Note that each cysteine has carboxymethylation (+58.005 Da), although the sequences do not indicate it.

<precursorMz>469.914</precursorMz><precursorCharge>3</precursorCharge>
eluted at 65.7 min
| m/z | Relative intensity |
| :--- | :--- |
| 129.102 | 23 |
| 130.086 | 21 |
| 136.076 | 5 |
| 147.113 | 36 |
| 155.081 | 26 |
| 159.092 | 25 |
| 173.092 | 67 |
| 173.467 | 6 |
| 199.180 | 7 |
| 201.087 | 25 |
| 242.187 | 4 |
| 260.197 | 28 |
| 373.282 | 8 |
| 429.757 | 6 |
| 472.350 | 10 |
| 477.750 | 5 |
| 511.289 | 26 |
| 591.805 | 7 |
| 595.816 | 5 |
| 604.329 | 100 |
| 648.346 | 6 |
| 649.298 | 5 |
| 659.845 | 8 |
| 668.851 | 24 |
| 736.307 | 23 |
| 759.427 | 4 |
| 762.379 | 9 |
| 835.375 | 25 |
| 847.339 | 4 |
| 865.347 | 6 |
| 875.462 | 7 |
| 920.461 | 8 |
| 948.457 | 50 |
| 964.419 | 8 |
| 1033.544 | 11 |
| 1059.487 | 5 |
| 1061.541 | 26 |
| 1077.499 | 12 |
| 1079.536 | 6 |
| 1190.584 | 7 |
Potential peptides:
1. AEWYRDDVLLK 99%
Molecular formula: C65H98N16O19; Intensity explained: 61%; Bonds covered: 8 of 10; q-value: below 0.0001; Neutral mass: 1406.720 Da; Residues whose order the peaks leave open: R5-D7
Ions assigned: 129.102: y1-H2O+, 130.086: y1-NH3+, 136.076: immonium Y, 147.113: y1+, 159.092: immonium W, 173.092: a2+, 201.087: b2+, 242.187: y2-H2O+, 260.197: y2+, 373.282: y3+, 429.757: y7++, 472.350: y4+, 511.289: y8++, 595.816: y9-NH3++, 604.329: y9++, 659.845: y10-H2O++, 668.851: y10++

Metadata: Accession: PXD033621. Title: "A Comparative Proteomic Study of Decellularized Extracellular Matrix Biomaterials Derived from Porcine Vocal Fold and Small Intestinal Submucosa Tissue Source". Species sampled: Sus scrofa. The sample: material: vocal fold; treatment: decellularized. The proteins underwent trypsin digestion. The instrument in this experiment was Orbitrap Fusion.